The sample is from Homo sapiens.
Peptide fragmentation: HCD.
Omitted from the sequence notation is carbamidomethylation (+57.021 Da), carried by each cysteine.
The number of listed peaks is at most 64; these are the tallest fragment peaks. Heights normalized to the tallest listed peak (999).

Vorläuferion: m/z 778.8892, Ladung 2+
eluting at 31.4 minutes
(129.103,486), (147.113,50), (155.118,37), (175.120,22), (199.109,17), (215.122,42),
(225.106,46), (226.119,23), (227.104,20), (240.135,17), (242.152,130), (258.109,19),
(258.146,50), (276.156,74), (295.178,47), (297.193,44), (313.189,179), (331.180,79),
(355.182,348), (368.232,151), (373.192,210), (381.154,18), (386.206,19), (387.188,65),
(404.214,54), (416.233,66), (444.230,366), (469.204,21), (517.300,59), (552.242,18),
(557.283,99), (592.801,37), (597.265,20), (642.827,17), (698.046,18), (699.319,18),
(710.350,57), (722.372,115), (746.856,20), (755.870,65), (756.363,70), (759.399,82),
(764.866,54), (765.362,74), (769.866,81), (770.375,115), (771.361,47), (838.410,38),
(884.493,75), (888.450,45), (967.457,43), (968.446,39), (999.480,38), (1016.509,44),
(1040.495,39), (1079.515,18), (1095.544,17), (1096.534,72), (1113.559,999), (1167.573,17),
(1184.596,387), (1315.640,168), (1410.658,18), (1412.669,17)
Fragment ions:
147.113 y1 +K
276.156 y2 +E
404.214 y3 +Q
517.300 y4 +L
759.399 y6 +NQ
888.450 y7 +E
1016.509 y8 +Q
1113.559 y9 +P
557.283 y9++
1184.596 y10 +A
592.801 y10++
1315.640 y11 +M
722.372 y12++ +K
242.152 b2 +P[+15.9949]K
373.192 b3 +M
444.230 b4 +A
1040.495 b9
1410.658 b12 +LQE
129.103 y1-H2O
258.146 y2-H2O
386.206 y3-H2O
387.188 y3-NH3
999.480 y8-NH3
1095.544 y9-H2O
1096.534 y9-NH3
1167.573 y10-NH3
355.182 b3-H2O
416.233 a4
770.375 precursor-NH3++
226.119 internal-PQ
258.109 internal-QE
331.180 internal-KMA
469.204 internal-PQEN
597.265 internal-PQENQ
710.350 internal-PQENQL
Matches:
1. P[+15.9949]KMAPQENQLQEK - 0.90
2. PKM[+15.9949]APQENQLQEK - 0.05
The peaks do not settle the modification site.
Molecular formula: C65H109N19O23S; Theoretical neutral mass: 1555.7664 Da; From protein: DNA repair protein XRCC4 (XRCC4, Q13426); Observed mass: 1555.764 Da; Order not shown by the fragments: N8-Q9